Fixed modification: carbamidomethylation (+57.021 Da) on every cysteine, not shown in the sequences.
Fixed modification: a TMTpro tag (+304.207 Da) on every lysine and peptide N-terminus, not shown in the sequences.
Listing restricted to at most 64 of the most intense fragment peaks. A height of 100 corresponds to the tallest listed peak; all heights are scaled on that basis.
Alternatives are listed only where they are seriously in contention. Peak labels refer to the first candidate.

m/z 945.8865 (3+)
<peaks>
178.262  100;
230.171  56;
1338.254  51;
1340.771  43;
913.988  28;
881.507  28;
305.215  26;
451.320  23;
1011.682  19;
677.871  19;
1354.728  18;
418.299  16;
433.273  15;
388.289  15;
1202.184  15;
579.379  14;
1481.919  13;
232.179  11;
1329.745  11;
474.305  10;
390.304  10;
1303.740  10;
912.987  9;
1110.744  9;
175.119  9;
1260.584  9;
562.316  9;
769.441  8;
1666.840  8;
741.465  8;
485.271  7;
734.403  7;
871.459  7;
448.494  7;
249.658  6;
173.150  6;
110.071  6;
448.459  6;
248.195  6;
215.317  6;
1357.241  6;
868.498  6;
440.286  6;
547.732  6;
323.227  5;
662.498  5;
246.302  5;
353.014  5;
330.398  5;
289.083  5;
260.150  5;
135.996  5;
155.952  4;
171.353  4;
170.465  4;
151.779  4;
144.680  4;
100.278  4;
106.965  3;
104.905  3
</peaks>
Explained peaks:
m/z 305.215: whole tag
m/z 433.273: b1
m/z 451.320: y1
m/z 562.316: b2
m/z 579.379: y2
m/z 677.871: b6++
m/z 734.403: b7++
m/z 741.465: y7++
m/z 912.987: b10++
m/z 1011.682: y3
m/z 1110.744: y4
m/z 1202.184: y12++
m/z 1354.728: b6
m/z 1481.919: y7
Peptide call: QEMNKDLEEVKQK 99%
Modifications: only the fixed ones; Molecular formula: C99[13C]28H215N23[15N]8O37S; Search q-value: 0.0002; Measured neutral mass: 2834.638 Da

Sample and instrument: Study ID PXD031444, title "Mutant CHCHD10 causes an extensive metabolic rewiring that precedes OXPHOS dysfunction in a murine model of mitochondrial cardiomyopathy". The sample is from Mus musculus. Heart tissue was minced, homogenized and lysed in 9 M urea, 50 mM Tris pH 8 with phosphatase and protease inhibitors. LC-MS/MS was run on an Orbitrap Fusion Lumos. The sample: material: heart. The peptides result from digestion with trypsin. Fragmentation was carried out by HCD, with Orbitrap Fusion Lumos as the instrument.